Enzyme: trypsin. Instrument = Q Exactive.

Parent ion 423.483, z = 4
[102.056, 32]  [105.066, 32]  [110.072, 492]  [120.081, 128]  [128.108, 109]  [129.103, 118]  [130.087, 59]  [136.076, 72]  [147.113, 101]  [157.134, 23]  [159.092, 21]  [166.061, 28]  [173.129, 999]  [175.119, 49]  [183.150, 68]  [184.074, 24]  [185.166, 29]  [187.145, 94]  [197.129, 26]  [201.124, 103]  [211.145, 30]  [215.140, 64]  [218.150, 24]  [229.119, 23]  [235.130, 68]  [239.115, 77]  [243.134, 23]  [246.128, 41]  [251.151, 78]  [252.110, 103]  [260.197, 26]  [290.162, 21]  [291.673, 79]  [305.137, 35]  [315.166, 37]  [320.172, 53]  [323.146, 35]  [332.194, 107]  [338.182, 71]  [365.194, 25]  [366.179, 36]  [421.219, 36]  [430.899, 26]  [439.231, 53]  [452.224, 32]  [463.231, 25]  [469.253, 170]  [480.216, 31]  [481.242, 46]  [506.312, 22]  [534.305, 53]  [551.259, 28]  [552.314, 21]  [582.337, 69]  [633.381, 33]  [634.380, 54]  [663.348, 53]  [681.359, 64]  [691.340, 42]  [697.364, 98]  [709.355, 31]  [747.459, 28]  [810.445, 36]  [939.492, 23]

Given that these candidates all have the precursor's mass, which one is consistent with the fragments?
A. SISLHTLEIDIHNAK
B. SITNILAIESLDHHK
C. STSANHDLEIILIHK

Result: A, SISLHTLEIDIHNAK. Matched fragment ions of the b and y series: 12 for A, 3 for B and 1 for C.

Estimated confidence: almost certain, 99%
Matched peaks: 147.11 -> y1; 218.15 -> y2; 332.19 -> y3; 469.25 -> y4; 235.13 -> y4++; 582.34 -> y5; 291.67 -> y5++; 697.36 -> y6; 810.45 -> y7; 939.49 -> y8; 430.90 -> y11+++; 201.12 -> b2; 129.10 -> y1-H2O; 130.09 -> y1-NH3; 315.17 -> y3-NH3; 452.22 -> y4-NH3; 173.13 -> a2; 187.15 -> int(TL-CO); 197.13 -> int(TL-H2O); 215.14 -> int(TL); 229.12 -> int(ID); 239.12 -> int(HT); 243.13 -> int(LE); 251.15 -> int(LH); 252.11 -> int(HN); 320.17 -> int(SLH-H2O); 323.15 -> int(HNA); 338.18 -> int(SLH); 365.19 -> int(IHN); 366.18 -> int(DIH); 439.23 -> int(SLHT); 481.24 -> int(HTLE); 102.06 -> imm. E; 110.07 -> imm. H